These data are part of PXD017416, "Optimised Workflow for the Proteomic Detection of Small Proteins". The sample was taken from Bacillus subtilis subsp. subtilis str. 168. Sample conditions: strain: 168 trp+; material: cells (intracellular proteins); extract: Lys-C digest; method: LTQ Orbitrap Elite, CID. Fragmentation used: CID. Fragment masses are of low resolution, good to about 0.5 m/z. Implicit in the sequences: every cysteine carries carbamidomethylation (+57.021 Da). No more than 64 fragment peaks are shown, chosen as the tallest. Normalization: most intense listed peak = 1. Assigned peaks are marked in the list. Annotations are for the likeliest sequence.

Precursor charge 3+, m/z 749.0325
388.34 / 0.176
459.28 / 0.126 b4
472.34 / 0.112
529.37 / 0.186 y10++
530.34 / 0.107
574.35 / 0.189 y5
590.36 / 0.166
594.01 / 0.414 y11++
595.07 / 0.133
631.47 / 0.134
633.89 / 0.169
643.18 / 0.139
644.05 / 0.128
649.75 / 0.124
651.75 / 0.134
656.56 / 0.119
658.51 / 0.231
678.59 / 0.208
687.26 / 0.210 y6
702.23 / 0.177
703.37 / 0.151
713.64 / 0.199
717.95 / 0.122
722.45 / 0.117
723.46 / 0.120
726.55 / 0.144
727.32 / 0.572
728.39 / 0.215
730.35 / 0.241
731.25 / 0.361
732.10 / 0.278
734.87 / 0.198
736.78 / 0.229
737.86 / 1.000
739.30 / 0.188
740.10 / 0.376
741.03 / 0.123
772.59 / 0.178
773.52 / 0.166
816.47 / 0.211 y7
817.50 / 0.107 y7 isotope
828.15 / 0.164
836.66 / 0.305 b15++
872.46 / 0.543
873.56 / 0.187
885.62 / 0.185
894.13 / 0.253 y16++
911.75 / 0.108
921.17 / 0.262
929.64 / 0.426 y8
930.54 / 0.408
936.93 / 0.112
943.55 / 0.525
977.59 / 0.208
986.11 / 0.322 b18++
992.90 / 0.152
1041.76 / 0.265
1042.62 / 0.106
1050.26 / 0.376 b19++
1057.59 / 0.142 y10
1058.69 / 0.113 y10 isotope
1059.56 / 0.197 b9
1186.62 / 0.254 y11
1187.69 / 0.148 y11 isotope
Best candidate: TNKN[+0.9840]RMNAQEAGLQ[+0.9840]LSDPQK
Probability correct: 0.20
Other contenders: TN[+0.9840]KNRMNAQEAGLQ[+0.9840]LSDPQK, 0.20; TNKNRMNAQ[+0.9840]EAGLQ[+0.9840]LSDPQK, 0.15; TNKNR[+0.9840]MNAQEAGLQ[+0.9840]LSDPQK, 0.15